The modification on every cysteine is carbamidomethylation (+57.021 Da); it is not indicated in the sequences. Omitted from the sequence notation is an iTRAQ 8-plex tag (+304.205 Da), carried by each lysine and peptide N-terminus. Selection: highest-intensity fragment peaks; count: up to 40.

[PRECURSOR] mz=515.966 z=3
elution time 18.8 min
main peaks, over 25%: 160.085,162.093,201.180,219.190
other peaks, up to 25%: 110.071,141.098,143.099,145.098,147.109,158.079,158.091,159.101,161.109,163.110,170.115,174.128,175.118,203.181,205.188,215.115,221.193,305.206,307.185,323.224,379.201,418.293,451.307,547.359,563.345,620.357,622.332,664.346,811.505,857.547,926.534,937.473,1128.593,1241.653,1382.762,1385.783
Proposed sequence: ISDDKFGR
Assignment confidence: near certain
Competing matches: none
PTMs: only the fixed ones
Elemental formula: C54[13C]14H112N18[15N]2O20
Bond coverage: 4 of 7
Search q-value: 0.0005
Source protein: Coatomer subunit delta (Arcn1, Q5XJY5)
Measured neutral mass: 1544.876 Da
Fragment annotation:
mz,ion
158.09,y1-NH3
175.12,y1
215.12,y2-NH3
418.29,b1
620.36,b3
811.51,y4
926.53,y5
1128.59,y7

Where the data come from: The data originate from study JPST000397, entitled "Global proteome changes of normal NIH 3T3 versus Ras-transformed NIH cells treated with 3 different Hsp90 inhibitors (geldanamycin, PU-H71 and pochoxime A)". The sample analysed here came from Mus musculus. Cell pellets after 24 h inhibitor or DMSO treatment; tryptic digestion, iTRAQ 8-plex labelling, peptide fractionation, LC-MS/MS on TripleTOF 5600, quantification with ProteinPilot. Recorded for this sample: material: cultured fibroblast cells; time: 24 h treatment; medium: DMEM with 10% fetal bovine serum; mixed in run: normal NIH-3T3 and Ras-transformed NIH-3T3 cells treated with vehicle (DMSO), geldanamycin, PU-H71 or pochoxime A. Protease: trypsin. For these measurements the instrument was TripleTOF 5600.